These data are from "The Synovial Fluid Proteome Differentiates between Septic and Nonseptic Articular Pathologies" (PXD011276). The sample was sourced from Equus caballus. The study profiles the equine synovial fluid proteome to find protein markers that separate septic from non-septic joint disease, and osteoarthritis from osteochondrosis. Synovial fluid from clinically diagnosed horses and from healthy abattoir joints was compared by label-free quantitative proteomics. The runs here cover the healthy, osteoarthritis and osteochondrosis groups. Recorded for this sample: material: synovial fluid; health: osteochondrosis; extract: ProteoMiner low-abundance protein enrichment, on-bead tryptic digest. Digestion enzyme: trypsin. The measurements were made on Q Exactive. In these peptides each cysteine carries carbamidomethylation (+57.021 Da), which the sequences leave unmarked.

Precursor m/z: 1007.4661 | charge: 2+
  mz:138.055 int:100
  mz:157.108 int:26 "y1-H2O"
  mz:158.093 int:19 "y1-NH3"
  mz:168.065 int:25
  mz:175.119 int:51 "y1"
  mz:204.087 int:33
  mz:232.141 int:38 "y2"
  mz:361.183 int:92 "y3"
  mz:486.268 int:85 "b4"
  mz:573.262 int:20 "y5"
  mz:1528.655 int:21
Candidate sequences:
  RITDNMFCAGFKPDEGR (0.90)
Elemental formula: C85H132N26O27S2 | Error: -1.0 ppm | Cleavages seen: 5 of 16 | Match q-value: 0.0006 | Protein match: Prothrombin (F2, F7BFJ1) | Protein positions: 543-559 | Organism: Equus caballus | Precursor neutral mass: 2012.918 Da | Cleavage: one end was not made by the enzyme